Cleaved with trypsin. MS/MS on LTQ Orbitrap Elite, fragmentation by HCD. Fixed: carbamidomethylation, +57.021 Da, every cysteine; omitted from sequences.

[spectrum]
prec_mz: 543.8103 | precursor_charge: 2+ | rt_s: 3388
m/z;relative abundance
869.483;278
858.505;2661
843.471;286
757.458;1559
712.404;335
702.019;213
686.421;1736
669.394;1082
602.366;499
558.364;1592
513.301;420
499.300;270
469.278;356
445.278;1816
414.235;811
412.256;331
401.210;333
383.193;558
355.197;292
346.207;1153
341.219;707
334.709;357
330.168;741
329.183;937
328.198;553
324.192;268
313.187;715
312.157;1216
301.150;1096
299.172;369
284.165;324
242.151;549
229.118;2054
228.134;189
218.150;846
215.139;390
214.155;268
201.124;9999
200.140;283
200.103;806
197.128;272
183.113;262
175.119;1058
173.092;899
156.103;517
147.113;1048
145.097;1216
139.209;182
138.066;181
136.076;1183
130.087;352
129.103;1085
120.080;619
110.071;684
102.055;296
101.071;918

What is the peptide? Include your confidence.
* DITAQIVQAK - 99%

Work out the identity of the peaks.
| m/z | ion |
|---|---|
| 201.12 | a2 |
| 858.51 | y8 |
| 229.12 | b2 |
| 445.28 | y4 |
| 686.42 | y6 |
| 558.36 | y5 |
| 757.46 | y7 |
| 145.10 | internal TA-CO |
| 312.16 | b3-H2O |
| 346.21 | y3 |
| 301.15 | internal TAQ |
| 129.10 | y1-H2O |
| 669.39 | y6-NH3 |
| 147.11 | y1 |
| 329.18 | y3-NH3 |
| 101.07 | immonium Q |
| 173.09 | internal TA |
| 218.15 | y2 |
| 414.24 | internal ITAQ |
| 200.10 | internal AQ |
| 330.17 | b3 |
| 313.19 | internal AQI |
| 341.22 | internal QIV |
| 383.19 | b4-H2O |
| 328.20 | y3-H2O |
| 242.15 | internal QI |
| 215.14 | internal IT |
| 299.17 | internal VQA |
| 469.28 | internal QIVQ |
| 130.09 | y1-NH3 |
| 412.26 | internal AQIV |
| 200.14 | y2-H2O |
| 869.48 | b8 |
| 197.13 | internal IT-H2O |
| 214.16 | internal QI-CO |
| 228.13 | internal VQ |

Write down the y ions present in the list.
y1, y2, y3, y4, y5, y6, y7 and y8.

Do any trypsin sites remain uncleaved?
None.

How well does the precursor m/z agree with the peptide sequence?
Calculated m/z: 543.8113; error: -1.9 ppm.